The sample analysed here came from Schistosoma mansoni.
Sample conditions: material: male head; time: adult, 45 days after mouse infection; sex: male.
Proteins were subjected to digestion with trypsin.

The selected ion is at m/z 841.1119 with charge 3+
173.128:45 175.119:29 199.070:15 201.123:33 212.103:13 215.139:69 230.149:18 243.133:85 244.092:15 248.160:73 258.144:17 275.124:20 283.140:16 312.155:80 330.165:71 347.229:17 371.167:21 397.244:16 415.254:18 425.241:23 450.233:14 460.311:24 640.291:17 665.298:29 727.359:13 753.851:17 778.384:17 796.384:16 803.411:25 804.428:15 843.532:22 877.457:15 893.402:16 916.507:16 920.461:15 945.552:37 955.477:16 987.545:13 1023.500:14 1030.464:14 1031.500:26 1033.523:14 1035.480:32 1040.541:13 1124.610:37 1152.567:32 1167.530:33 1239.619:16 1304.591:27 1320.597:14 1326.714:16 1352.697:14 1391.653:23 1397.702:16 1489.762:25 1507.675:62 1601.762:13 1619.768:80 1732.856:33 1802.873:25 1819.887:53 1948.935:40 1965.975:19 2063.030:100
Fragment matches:
- y2+, 248.160
- y3+, 347.229
- y4+, 460.311
- y9+, 916.507
- y10+, 987.545
- y11+, 1124.610
- y12+, 1239.619
- y13+, 1352.697
- y14+, 1489.762
- y18+, 1965.975
- b2+, 243.133
- b3+, 330.165
- b12+, 1397.702
- b14++, 803.411
- b19++, 1031.500
- y2-H2O+, 230.149
- y18-NH3+, 1948.935
- b3-H2O+, 312.155
- b4-H2O+, 425.241
- a2+, 215.139
- internal SILT, 415.254
Leading candidate: LESILTTHHHLDHAGGNLDLVTK (secure, 99%)
PTMs: none
Molecular formula: C110H177N33O35
Calculated monoisotopic mass: 2520.3085 Da
Backbone bonds with an ion: 12 of 22
Residues the ladder does not order: L1-E2, T6-H9, G15-D19, T22-K23